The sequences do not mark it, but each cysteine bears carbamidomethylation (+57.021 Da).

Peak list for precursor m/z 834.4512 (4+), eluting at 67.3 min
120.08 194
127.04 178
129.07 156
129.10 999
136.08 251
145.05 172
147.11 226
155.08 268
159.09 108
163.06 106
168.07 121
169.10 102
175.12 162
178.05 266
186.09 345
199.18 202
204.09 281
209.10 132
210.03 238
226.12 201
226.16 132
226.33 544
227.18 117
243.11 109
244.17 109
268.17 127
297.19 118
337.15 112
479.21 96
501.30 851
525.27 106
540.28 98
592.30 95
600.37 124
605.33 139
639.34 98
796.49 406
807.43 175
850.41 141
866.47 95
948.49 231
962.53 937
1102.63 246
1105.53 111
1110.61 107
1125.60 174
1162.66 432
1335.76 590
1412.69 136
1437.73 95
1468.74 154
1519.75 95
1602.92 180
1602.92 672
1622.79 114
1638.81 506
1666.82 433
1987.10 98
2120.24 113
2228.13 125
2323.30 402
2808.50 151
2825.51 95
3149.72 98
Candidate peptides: {"GQGPAVQEPLKDQGPMVPGLPKDQAPVVPGSLK": 0.90}
PTMs: none
Formula: C148H244N40O45S
Theoretical neutral mass: 3333.7755 Da
Error: +0.1 ppm
Matched intensity: 37%
Backbone bonds with an ion: 11 of 32
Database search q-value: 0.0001
Organism: Rattus norvegicus
Measured neutral mass: 3333.776 Da
Residues the ladder does not order: G1-Q2, P4-V6, Q7-Q13, G14-V17, P18-L20, P21-K22, D23-A25, P26-V27, P29-L32
Labelled peaks: 129.10 y1-H2O, 147.11 y1, 186.09 b2, 226.12 int GPA, 243.11 b3, 268.17 int PAV, 501.30 y5, 525.27 int PAVQE, 540.28 int PKDQA, 600.37 y6, 639.34 int PLKDQG, 796.49 y8, 1110.61 y11, 1335.76 y13, 1602.92 y16, 1987.10 y20, 2808.50 y27-NH3, 2825.51 y27, 3149.72 y31
Probably co-isolated: HAYYVTVEAAPYWLQKPQSHLYGPGETAR (4+, m/z 833.92): 175.12 y1, 209.10 b2, 850.41 y8, 1105.53 b10, 1412.69 y13, 2228.13 y19

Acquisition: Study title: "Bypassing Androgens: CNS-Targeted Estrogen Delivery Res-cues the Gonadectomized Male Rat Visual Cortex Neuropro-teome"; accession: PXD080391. The biological material was derived from Rattus norvegicus. The digestion used trypsin. The instrument was Orbitrap Exploris 480.